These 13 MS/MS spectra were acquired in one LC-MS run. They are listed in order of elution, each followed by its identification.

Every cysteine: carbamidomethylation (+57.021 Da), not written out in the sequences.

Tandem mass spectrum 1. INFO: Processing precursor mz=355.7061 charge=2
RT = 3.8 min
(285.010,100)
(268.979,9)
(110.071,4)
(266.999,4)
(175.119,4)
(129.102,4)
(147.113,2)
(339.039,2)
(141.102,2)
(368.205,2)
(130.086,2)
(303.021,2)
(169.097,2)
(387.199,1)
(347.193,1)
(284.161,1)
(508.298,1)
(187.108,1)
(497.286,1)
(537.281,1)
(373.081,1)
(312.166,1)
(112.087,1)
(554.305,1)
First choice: RGPGPAR [0.90]
Elemental formula: C29H51N13O8 | Precursor mass error: -1.0 ppm | Matched intensity: 7% | Precursor neutral mass: 709.398 Da
Fragment ions: 112.087 (R-NH3 immonium), 175.119 (y(1)), 347.193 (prec-NH3²⁺), 368.205 (b(4)), 497.286 (y(5)), 537.281 (y(6)-NH3), 554.305 (y(6))

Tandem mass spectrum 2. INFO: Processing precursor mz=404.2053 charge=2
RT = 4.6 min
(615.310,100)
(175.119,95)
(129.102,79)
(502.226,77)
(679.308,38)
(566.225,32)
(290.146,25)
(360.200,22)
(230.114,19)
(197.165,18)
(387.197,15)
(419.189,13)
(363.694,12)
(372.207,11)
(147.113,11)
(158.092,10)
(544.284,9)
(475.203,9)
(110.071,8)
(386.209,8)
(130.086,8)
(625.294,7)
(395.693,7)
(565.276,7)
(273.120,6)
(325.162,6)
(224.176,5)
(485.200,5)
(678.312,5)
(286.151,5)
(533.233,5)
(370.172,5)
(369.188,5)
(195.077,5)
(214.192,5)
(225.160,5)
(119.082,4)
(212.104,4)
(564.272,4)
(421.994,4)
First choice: KGEAM[+15.9949]QK [0.90]
Elemental formula: C32H58N10O12S | Precursor mass error: +0.5 ppm | Matched intensity: 37% | Organism: Homo sapiens | Precursor neutral mass: 806.396 Da
Fragment ions: 129.102 (y(1)-H2O), 130.086 (y(1)-NH3), 147.113 (y(1)), 372.207 (prec-CH4SO²⁺), 386.209 (b(4)), 395.693 (prec-NH3²⁺), 533.233 (b(5)), 615.310 (y(6)-CH4SO), 679.308 (y(6))

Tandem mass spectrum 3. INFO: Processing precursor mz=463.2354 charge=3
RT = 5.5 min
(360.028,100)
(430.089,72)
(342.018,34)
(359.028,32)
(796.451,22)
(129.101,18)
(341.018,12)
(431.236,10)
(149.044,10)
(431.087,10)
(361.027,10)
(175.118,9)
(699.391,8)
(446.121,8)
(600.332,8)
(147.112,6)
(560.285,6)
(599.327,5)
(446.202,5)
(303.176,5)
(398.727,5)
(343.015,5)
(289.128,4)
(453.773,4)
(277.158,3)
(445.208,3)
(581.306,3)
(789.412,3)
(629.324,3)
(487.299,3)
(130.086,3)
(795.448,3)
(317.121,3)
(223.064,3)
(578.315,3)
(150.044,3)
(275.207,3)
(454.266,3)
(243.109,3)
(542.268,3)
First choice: KKAEGGGAEEGAGAR [0.90]
Elemental formula: C55H94N20O22 | Precursor mass error: -0.6 ppm | Matched intensity: 14% | Organism: Homo sapiens | Precursor neutral mass: 1386.684 Da
Fragment ions: 129.101 (b(2)²⁺), 175.118 (y(1)), 277.158 (b(6)-H2O²⁺), 303.176 (y(3)), 431.236 (y(5)), 542.268 (y(6)-H2O), 560.285 (y(6)), 699.391 (b(8))

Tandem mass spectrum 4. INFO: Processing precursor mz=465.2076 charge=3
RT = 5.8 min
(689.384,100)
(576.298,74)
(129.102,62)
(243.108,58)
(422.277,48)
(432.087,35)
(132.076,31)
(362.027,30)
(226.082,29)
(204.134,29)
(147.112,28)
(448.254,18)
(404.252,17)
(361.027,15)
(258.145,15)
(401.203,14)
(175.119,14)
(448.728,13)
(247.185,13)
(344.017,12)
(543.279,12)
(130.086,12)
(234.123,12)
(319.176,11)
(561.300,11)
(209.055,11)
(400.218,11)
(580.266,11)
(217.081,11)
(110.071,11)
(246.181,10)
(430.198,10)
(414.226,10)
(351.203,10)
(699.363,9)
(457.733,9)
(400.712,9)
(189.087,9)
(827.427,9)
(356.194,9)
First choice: TDEEDDKEKER [0.90]
Elemental formula: C54H88N16O27 | Precursor mass error: +0.4 ppm | Matched intensity: 19% | Organism: Homo sapiens | Precursor neutral mass: 1392.601 Da
Fragment ions: 175.119 (y(1)), 189.087 (a(2)), 217.081 (b(2)), 543.279 (y(4)-H2O), 561.300 (y(4)), 580.266 (y(9)-H2O²⁺), 689.384 (y(5))

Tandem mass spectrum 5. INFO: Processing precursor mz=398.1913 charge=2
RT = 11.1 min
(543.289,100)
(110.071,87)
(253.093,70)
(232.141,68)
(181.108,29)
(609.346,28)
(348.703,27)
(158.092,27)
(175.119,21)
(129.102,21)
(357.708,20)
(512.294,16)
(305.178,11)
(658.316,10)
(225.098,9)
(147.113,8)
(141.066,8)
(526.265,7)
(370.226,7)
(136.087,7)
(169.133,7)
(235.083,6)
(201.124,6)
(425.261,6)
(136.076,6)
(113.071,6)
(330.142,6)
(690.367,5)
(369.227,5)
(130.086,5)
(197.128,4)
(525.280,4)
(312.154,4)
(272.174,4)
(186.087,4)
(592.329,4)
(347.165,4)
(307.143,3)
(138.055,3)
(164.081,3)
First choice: HDPVDGR [0.99]
Elemental formula: C32H50N12O12 | Precursor mass error: +1.2 ppm | Matched intensity: 64% | Organism: Homo sapiens | Precursor neutral mass: 794.368 Da
Fragment ions: 110.071 (H immonium), 158.092 (y(1)-NH3), 169.133 (internal-PV-CO), 175.119 (y(1)), 197.128 (internal-PV), 225.098 (a(2)), 232.141 (y(2)), 235.083 (b(2)-H2O), 253.093 (b(2)), 312.154 (internal-DPV), 330.142 (y(3)-NH3), 347.165 (y(3)), 525.280 (y(5)-H2O), 526.265 (y(5)-NH3), 543.289 (y(5)), 658.316 (y(6))

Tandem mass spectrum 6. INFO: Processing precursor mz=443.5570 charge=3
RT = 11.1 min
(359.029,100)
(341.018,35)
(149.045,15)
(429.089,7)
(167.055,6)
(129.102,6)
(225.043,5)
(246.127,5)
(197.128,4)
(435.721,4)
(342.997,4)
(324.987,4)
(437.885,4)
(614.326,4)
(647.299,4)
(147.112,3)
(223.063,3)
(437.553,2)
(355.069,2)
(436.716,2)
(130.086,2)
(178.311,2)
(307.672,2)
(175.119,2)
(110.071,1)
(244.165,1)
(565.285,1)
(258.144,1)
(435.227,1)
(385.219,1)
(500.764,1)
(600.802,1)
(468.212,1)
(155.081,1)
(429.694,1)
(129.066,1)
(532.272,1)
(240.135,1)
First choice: QAEKEEERGPR [0.90]
Elemental formula: C53H89N19O21 | Precursor mass error: +0.8 ppm | Matched intensity: 6% | Organism: Homo sapiens | Precursor neutral mass: 1327.649 Da
Fragment ions: 175.119 (y(1)), 307.672 (y(5)²⁺), 436.716 (y(7)²⁺), 437.553 (prec-H2O³⁺), 437.885 (prec-NH3³⁺), 500.764 (y(8)²⁺), 565.285 (y(9)²⁺), 600.802 (y(10)²⁺)

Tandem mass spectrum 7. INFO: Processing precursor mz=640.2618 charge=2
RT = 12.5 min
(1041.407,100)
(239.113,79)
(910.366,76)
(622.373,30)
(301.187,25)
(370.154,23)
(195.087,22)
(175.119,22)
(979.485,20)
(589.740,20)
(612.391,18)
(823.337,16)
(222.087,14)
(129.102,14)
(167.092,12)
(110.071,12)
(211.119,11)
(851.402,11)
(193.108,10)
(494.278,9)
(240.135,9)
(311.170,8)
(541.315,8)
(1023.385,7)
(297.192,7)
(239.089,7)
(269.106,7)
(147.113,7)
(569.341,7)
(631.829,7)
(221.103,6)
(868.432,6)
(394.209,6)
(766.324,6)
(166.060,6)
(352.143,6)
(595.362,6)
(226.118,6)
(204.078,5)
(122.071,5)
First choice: THMSGSCTQDR [0.99]
Elemental formula: C47H78N18O20S2 | Precursor mass error: +0.7 ppm | Matched intensity: 56% | Organism: Homo sapiens | Precursor neutral mass: 1278.509 Da
Fragment ions: 110.071 (H immonium), 175.119 (y(1)), 211.119 (a(2)), 221.103 (b(2)-H2O), 239.113 (b(2)), 269.106 (internal-HM), 352.143 (b(3)-H2O), 370.154 (b(3)), 589.740 (y(10)²⁺), 823.337 (y(7)), 910.366 (y(8)), 1041.407 (y(9))

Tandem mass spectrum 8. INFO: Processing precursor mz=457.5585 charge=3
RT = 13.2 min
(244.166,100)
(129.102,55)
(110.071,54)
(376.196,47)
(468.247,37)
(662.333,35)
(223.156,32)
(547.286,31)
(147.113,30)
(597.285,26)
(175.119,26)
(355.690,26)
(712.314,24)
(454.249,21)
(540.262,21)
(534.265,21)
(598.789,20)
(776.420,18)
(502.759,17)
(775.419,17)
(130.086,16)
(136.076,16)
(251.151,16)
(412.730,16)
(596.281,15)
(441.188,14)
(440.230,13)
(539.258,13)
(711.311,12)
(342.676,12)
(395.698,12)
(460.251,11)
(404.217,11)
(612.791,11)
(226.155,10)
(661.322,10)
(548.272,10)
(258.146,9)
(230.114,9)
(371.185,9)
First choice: RRPGGEGPQCEK [0.90]
Elemental formula: C54H91N21O19S | Precursor mass error: +1.2 ppm | Matched intensity: 24% | Organism: Homo sapiens | Precursor neutral mass: 1369.654 Da
Fragment ions: 129.102 (y(1)-H2O), 130.086 (y(1)-NH3), 147.113 (y(1)), 258.146 (y(2)-H2O), 355.690 (b(7)²⁺), 395.698 (b(8)-NH3²⁺), 404.217 (b(8)²⁺), 468.247 (b(9)²⁺), 539.258 (b(10)-H2O²⁺), 612.791 (b(11)²⁺)

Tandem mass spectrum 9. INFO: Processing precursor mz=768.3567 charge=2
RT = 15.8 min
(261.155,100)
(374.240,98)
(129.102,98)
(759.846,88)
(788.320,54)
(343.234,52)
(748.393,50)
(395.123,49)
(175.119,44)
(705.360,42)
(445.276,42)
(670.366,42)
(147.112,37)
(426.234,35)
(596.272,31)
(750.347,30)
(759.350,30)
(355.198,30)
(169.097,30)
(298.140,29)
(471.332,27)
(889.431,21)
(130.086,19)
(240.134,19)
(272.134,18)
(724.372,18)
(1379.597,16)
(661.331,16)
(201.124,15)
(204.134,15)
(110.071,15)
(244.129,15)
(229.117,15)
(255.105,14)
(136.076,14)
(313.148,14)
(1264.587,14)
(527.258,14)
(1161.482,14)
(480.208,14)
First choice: RDEGSQDQTGSLSR [0.90]
Elemental formula: C58H98N22O27 | Precursor mass error: +1.1 ppm | Matched intensity: 26% | Organism: Homo sapiens | Precursor neutral mass: 1534.699 Da
Fragment ions: 175.119 (y(1)), 255.105 (b(2)-NH3), 272.134 (b(2)), 748.393 (y(7)), 759.350 (prec-H2O²⁺), 759.846 (prec-NH3²⁺), 788.320 (b(7)), 1161.482 (b(11)), 1264.587 (y(12)), 1379.597 (y(13))

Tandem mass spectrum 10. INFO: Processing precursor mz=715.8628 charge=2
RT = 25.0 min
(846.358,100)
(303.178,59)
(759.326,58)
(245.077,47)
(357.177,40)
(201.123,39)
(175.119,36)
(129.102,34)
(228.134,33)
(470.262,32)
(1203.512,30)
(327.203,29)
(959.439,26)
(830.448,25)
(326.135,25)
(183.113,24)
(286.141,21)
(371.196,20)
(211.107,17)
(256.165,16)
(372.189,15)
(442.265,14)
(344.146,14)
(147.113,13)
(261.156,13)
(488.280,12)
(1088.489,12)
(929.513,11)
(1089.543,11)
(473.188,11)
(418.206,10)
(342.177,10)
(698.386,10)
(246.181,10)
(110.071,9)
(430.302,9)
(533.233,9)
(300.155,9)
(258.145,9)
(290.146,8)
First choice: VNQCVIGTAQANR [0.85]
Elemental formula: C57H99N21O20S | Precursor mass error: +1.0 ppm | Matched intensity: 10% | Organism: Homo sapiens | Precursor neutral mass: 1429.711 Da
Fragment ions: 175.119 (y(1)), 342.177 (b(3)), 830.448 (y(8)), 929.513 (y(9)), 1089.543 (y(10))
Another precursor seems to contribute: EVDEISPEDDQR, 2+, precursor 716.32. Ions: 303.178 (y(2)), 344.146 (b(3)), 418.206 (y(3)), 473.188 (b(4)), 533.233 (y(4)), 759.326 (y(6)), 846.358 (y(7)), 959.439 (y(8)), 1088.489 (y(9)), 1203.512 (y(10))

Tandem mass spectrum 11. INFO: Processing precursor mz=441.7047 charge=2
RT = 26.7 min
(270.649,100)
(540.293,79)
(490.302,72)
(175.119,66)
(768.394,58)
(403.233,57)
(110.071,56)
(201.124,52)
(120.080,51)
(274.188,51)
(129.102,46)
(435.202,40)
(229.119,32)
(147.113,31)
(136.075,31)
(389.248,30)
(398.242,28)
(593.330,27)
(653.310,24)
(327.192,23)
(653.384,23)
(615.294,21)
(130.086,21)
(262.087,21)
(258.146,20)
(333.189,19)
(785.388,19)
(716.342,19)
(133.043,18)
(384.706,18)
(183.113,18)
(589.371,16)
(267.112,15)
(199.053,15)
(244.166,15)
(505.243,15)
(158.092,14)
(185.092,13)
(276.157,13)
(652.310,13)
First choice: CEGFLEK [0.98]
Elemental formula: C38H59N9O13S | Precursor mass error: -0.5 ppm | Matched intensity: 19% | Precursor neutral mass: 881.395 Da
Fragment ions: 120.080 (F immonium), 129.102 (y(1)-H2O), 130.086 (y(1)-NH3), 133.043 (a(1)), 147.113 (y(1)), 258.146 (y(2)-H2O), 262.087 (a(2)), 276.157 (y(2)), 593.330 (y(5))

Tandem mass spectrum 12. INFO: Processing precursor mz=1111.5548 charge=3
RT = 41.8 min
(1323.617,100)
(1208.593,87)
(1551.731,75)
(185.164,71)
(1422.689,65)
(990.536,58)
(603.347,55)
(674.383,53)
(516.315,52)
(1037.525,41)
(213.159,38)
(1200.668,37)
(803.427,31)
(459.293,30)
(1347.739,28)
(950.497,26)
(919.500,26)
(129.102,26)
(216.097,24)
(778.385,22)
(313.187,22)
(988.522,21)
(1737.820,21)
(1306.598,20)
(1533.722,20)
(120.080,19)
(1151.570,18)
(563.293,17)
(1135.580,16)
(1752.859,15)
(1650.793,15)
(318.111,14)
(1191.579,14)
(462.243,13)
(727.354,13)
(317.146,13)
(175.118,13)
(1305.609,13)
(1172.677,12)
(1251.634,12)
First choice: LVSQTGPVHAPIFTM[+15.9949]SVEVDGNSFEASGPSKK [0.99]
Elemental formula: C146H230N38O49S | Precursor mass error: +0.9 ppm | Matched intensity: 87% | Organism: Homo sapiens | Precursor neutral mass: 3331.643 Da
Fragment ions: 120.080 (F immonium), 129.102 (y(1)-H2O), 185.164 (a(2)), 213.159 (b(2)), 216.097 (internal-SQ), 313.187 (internal-PSK), 317.146 (internal-SQT), 459.293 (y(4)), 516.315 (y(5)), 603.347 (y(6)), 674.383 (y(7)), 803.427 (y(8)), 919.500 (b(9)), 950.497 (y(9)), 990.536 (b(10)), 1037.525 (y(10)), 1151.570 (y(11)), 1172.677 (a(12)), 1200.668 (b(12)), 1208.593 (y(12)), 1305.609 (y(13)-H2O), 1306.598 (y(13)-NH3), 1323.617 (y(13)), 1347.739 (b(13)), 1422.689 (y(14)), 1533.722 (y(15)-H2O), 1551.731 (y(15)), 1650.793 (y(16)), 1737.820 (y(17))

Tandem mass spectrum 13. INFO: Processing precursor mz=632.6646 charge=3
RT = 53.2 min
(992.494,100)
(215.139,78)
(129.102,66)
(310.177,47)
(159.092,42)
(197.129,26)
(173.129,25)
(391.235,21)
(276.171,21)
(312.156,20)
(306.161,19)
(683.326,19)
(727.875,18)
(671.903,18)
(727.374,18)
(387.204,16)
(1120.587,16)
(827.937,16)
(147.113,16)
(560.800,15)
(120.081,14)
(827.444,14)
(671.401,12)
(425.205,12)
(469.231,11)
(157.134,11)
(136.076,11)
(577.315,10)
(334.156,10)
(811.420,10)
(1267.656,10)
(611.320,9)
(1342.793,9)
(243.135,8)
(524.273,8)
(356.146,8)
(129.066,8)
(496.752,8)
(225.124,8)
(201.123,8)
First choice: EISLWFKPEELVDYK [0.99]
Elemental formula: C91H134N18O26 | Precursor mass error: +0.2 ppm | Matched intensity: 81% | Organism: Homo sapiens | Precursor neutral mass: 1894.972 Da
Fragment ions: 120.081 (F immonium), 129.102 (y(1)-H2O), 136.076 (Y immonium), 147.113 (y(1)), 159.092 (W immonium), 173.129 (internal-IS-CO), 201.123 (internal-IS), 215.139 (a(2)), 225.124 (b(2)-H2O), 243.135 (b(2)), 276.171 (internal-FK), 306.161 (internal-WF-CO), 310.177 (y(2)), 312.156 (b(3)-H2O), 334.156 (internal-WF), 356.146 (internal-PEE), 387.204 (internal-SLW), 425.205 (y(3)), 469.231 (internal-PEEL), 496.752 (y(8)²⁺), 524.273 (y(4)), 560.800 (y(9)²⁺), 611.320 (b(5)-H2O), 683.326 (internal-PEELVD), 727.374 (y(11)²⁺), 727.875 (y(11)²⁺ M+1), 992.494 (y(8)), 1120.587 (y(9)), 1267.656 (y(10))

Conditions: The specimen is from Homo sapiens. HEK293T cells overexpressing Flag-tagged Amuc_2172 or control vector; anti-Flag magnetic bead immunoprecipitation; LC-MS/MS on Orbitrap Fusion Lumos. Recorded for this sample: strain: HEK293T; material: cells; genotype: control vector; treatment: control (empty vector); extract: anti-Flag immunoprecipitation. Peptides were produced with trypsin as the protease. The instrument was Orbitrap Fusion Lumos, and the fragmentation method was HCD.